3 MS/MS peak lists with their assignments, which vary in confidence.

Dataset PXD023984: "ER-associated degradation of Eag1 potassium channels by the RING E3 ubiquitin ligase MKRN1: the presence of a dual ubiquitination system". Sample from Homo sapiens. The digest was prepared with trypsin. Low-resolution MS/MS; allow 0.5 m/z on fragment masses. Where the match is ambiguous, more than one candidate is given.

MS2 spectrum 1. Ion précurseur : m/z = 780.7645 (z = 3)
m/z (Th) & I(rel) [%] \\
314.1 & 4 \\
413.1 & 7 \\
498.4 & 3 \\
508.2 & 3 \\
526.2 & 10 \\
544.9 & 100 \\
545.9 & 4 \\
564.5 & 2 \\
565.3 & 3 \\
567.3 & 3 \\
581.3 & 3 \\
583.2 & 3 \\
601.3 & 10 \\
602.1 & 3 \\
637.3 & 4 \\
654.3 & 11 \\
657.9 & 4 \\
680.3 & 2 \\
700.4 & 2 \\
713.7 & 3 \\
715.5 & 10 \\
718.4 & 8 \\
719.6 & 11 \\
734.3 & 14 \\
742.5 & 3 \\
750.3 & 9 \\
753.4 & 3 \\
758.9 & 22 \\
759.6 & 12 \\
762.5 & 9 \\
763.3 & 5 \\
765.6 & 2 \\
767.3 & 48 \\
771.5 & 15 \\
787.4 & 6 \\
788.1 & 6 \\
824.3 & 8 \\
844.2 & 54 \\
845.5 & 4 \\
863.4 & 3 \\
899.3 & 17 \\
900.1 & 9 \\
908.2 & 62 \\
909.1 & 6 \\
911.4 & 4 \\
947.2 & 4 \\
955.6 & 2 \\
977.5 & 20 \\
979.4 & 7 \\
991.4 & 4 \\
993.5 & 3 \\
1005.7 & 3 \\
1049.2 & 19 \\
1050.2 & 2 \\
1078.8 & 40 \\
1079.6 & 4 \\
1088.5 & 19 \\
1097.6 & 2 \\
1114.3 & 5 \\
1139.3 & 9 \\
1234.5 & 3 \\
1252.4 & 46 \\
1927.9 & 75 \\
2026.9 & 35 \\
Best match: LAEVLQLGSDILPQYKQEAPK, probability 99%
Bond coverage: 17 of 20
Peaks accounted for:
314.1  b3
413.1  b4
508.2  b5-H2O
526.2  b5
544.9  y9^2
601.3  y10^2
654.3  b6
657.9  y11^2
700.4  y6
715.5  y12^2
719.6  y19^3
758.9  y13^2
767.3  b7
787.4  y14^2
824.3  b8
844.2  y15^2
863.4  y7
899.3  y16-NH3^2 or y16-H2O^2
908.2  y16^2
911.4  b9
955.6  y17-H2O^2
991.4  y8
1049.2  b19^2
1078.8  y19^2
1088.5  y9
1097.6  b20^2
1114.3  y20^2
1139.3  b11
1234.5  b12-H2O
1252.4  b12
1927.9  y17
2026.9  y18

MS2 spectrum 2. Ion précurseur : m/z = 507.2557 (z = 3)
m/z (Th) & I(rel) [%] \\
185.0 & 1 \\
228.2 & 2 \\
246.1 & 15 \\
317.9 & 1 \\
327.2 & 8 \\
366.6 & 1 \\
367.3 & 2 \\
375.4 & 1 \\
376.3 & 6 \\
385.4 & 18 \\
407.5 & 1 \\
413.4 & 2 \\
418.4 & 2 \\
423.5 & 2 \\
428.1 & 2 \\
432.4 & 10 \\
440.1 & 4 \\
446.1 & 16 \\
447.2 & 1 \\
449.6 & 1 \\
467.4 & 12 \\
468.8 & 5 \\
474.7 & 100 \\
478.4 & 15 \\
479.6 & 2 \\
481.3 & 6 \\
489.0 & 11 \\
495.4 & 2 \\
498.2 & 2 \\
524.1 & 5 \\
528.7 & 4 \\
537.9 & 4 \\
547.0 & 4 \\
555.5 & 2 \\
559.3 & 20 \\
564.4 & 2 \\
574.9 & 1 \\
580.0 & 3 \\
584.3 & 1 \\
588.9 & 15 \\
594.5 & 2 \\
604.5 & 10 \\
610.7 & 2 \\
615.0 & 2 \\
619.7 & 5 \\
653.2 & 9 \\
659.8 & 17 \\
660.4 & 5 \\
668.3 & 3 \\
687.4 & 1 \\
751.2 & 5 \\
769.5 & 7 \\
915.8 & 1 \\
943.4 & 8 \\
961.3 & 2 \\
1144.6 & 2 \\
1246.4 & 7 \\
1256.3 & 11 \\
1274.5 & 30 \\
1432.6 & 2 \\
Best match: SSSSPTGQIASAADIK, probability 50% / SREMQDVDLAEVK, probability 20% / something else, probability 30%
The fragments do not clearly separate these candidates.
Peaks accounted for, taking the likeliest candidate:
446.1  b5 or y4
478.4  y10-H2O^2
564.4  b13-H2O^2
604.5  y6 or b7

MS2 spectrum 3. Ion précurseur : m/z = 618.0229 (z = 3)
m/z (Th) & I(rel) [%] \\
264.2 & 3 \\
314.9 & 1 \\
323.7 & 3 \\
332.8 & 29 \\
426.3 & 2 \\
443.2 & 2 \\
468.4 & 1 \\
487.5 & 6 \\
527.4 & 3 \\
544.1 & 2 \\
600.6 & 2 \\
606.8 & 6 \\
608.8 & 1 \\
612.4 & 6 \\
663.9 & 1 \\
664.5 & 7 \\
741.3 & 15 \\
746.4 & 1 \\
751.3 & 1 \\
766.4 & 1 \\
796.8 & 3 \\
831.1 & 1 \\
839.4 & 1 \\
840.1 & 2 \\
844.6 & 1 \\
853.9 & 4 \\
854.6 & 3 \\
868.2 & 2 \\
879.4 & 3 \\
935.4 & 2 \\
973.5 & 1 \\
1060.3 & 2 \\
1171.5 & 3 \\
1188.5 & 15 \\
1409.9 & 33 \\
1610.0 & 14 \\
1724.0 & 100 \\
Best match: KNEAPLILPPDHPVRR, probability 98%
Bond coverage: 8 of 15
Source protein: Voltage-gated delayed rectifier potassium channel KCNH1 (KCNH1, O95259)
Peaks accounted for:
264.2  y4^2
332.8  y5^2
426.3  b4-NH3
443.2  b4
487.5  y8^2
527.4  y4
600.6  y10^2
612.4  precursor-H2O^3
664.5  y5
741.3  y13^2
879.4  b8
973.5  y8
1409.9  y12
1610.0  y14
1724.0  y15